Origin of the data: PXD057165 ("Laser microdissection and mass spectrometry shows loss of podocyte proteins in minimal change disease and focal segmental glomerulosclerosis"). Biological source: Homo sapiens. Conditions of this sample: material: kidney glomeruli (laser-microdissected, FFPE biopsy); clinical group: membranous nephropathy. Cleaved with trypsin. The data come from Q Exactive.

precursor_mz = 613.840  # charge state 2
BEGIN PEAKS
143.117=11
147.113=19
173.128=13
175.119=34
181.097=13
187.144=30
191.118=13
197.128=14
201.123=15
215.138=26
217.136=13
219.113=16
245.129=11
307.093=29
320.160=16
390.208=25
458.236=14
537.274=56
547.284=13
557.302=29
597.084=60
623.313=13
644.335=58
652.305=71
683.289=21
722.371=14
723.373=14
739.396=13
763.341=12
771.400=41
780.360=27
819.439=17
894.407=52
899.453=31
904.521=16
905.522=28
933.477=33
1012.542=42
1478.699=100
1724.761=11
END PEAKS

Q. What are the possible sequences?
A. ITLQDVVSHSK, 0.99

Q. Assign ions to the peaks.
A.
y1 147.113
y4 458.236
y5 557.302
y7 771.400
y8 899.453
y9 1012.542
b2 215.138
b2-18 197.128
a2 187.144

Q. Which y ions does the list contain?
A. y1, y4, y5, y7, y8 and y9.

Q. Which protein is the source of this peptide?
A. Ras GTPase-activating-like protein IQGAP1 (IQGAP1, P46940), residues 925 to 935.